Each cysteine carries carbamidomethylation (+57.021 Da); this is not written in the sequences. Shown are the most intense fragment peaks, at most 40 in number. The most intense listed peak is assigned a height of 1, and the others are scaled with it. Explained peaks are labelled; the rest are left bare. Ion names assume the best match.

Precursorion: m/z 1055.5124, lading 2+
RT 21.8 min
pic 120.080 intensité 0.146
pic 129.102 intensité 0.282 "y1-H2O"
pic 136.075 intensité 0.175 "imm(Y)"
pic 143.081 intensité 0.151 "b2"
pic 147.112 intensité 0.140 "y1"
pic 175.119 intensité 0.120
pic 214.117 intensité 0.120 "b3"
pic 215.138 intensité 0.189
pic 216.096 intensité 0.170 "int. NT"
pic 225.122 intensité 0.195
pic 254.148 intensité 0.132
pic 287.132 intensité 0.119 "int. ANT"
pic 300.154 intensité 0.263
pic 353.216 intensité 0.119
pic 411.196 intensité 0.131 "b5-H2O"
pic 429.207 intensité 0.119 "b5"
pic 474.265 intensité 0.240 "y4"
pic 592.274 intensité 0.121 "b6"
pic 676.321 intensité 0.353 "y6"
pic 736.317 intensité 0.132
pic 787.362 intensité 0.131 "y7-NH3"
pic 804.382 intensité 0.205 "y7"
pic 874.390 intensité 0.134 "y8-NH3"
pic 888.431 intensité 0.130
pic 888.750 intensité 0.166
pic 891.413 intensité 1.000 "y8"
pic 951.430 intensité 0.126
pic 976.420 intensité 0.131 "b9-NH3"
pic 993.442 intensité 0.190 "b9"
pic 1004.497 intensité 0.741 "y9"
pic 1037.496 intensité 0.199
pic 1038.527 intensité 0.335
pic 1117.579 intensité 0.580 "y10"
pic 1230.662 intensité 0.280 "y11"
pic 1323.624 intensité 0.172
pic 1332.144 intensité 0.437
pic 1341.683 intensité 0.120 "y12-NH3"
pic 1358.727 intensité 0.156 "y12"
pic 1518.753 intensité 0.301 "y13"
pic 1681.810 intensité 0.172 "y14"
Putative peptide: AAANTYCQLLLSQSDNNVK (confident)
Elemental formula: C88H144N26O32S; Precursor mass error: -2.8 ppm; Matched intensity: 69%; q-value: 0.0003; Measured neutral mass: 2109.010 Da

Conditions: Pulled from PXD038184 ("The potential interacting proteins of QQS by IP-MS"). Organism of origin: Arabidopsis thaliana. Recorded for this sample: material: anthers; time: flower stage 12-15; extract: immunoprecipitate. Protease: trypsin. The peptide ions were fragmented by HCD; the mass spectrometer was LTQ.